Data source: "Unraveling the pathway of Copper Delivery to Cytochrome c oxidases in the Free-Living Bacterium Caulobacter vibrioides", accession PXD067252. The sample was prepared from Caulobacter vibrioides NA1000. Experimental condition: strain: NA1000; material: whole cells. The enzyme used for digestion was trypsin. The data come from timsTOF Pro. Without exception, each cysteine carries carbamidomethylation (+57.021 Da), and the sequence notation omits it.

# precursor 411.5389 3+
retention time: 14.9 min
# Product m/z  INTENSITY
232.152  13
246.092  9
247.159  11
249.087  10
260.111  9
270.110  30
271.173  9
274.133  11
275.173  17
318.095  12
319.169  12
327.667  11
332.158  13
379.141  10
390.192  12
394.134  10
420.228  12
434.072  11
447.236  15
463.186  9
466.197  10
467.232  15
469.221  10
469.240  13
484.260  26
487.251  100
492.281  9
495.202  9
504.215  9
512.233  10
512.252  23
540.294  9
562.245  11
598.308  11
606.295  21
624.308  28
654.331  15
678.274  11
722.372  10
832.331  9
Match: KGYYPHPDGAK (confidence 0.99)
Modifications: none
Chemical formula: C57H81N15O16
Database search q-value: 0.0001
Protein: Ribosomal-protein-S18-alanine acetyltransferase (CCNA_00056, A0A0H3C3N4)
Protein positions: 129-139
Ions assigned: 270.11 -> internal PDG, 275.17 -> y3, 332.16 -> b3-NH3, 390.19 -> y4, 469.24 -> y5-H2O, 487.25 -> y5, 512.25 -> b4, 606.30 -> y6-H2O, 624.31 -> y6